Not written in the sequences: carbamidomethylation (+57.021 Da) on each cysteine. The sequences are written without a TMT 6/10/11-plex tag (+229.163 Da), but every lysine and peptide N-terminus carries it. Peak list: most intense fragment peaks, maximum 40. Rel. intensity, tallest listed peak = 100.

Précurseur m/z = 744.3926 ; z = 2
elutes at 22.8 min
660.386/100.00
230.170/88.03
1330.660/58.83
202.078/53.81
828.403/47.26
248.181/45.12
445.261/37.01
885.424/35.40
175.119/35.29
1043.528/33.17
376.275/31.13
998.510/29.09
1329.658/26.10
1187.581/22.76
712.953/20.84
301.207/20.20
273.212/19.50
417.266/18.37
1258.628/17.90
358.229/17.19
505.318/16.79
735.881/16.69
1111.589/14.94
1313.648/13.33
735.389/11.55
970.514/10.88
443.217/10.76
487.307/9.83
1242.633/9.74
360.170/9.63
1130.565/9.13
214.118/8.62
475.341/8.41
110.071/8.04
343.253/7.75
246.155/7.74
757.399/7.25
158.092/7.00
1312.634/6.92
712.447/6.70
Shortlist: {"AGSPNGDGIIMAR": "99%"}
Molecular formula: C59[13C]4H107N18[15N]O20S | Calculated mass: 1486.7765 Da | Error: -3.9 ppm | Matched intensity: 63% | Bond coverage: 9 of 12 | From protein: TonB-dependent receptor (EU348_06015, A0A411DK81) | Position in protein: 782-794 | Order not shown by the fragments: P4-D7
Fragment annotation:
660.386/100.00 y6
230.170/88.03 intact tag
1330.660/58.83 ?
202.078/53.81 ?
828.403/47.26 b7
248.181/45.12 ?
445.261/37.01 b3
885.424/35.40 b8
175.119/35.29 y1
1043.528/33.17 y10
376.275/31.13 ?
998.510/29.09 b9
1329.658/26.10 ?
1187.581/22.76 y12
712.953/20.84 ?
301.207/20.20 b1
273.212/19.50 a1
417.266/18.37 a3
1258.628/17.90 ?
358.229/17.19 b2
505.318/16.79 ?
735.881/16.69 prec-NH3(2+)
1111.589/14.94 b10
1313.648/13.33 ?
735.389/11.55 prec-H2O(2+)
970.514/10.88 a9
443.217/10.76 ?
487.307/9.83 ?
1242.633/9.74 b11
360.170/9.63 y3-NH3
1130.565/9.13 y11
214.118/8.62 ?
475.341/8.41 ?
110.071/8.04 ?
343.253/7.75 ?
246.155/7.74 y2
757.399/7.25 y7-H2O
158.092/7.00 y1-NH3
1312.634/6.92 ?
712.447/6.70 ?

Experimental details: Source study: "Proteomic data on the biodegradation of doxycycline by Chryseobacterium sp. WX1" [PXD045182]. The material is from Chryseobacterium sp. P567. Sample details: strain: WX1; material: cells; time: 24 h; medium: doxycycline degradation medium. Digestion protease: trypsin. Note that the data were acquired on Orbitrap Exploris 480 with HCD fragmentation.